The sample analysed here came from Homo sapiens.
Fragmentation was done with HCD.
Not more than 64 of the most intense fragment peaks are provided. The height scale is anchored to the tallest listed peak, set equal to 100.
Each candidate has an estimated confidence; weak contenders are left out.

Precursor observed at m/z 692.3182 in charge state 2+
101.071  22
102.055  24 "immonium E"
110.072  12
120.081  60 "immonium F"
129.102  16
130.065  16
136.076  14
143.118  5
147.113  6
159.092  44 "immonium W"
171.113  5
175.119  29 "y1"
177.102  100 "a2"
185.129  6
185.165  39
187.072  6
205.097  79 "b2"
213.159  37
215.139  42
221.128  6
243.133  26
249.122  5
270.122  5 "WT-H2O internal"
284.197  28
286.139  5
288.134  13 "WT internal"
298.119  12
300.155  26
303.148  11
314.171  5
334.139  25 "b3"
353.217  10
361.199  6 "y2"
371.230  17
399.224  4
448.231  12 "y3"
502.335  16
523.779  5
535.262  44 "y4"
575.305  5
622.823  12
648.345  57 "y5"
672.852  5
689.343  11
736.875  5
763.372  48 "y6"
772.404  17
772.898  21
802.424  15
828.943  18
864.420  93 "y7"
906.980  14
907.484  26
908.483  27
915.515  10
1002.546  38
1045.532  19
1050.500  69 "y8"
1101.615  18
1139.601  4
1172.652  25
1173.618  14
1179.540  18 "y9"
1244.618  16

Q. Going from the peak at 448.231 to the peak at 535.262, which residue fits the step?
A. The match is serine (S): gap 87.031, residue mass 87.032.

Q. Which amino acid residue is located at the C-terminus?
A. R = arginine.

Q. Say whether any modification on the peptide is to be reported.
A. Modifications to report: none.

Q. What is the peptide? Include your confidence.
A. GFEWTDLSSWR
Estimated confidence: 99%
Further peaks fit a co-eluting peptide: VLAVSLINEALDK, 2+, precursor 692.91. Ions: y1 147.113, b2 213.159, b3 284.197, y5 575.305, y6 689.343, y8 915.515, y9 1002.546, y10 1101.615, y11 1172.652